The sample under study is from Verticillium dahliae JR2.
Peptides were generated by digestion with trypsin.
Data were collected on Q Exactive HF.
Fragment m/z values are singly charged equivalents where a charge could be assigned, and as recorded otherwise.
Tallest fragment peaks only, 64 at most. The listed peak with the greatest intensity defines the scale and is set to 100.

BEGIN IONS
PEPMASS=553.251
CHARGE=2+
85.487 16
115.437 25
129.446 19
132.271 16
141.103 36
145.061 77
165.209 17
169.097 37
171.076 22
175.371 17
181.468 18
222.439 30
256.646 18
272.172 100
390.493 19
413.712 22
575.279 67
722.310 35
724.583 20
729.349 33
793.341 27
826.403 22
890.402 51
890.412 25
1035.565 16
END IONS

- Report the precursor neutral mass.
  1104.487 Da, the result of (m/z minus 1.00728) times 2.

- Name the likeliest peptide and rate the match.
  SGAPAM(+15.99)SSEPR (prob. 0.99)

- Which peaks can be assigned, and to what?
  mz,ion
272.172,y2
145.061,b2
575.279,y5
890.402,y8
169.097,internal AP
141.103,internal AP-CO
722.310,y6
729.349,y7-CH4SO
793.341,y7
826.403,y8-CH4SO

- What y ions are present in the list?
  y2, y5, y6, y7 and y8.

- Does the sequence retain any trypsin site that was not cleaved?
  No, none.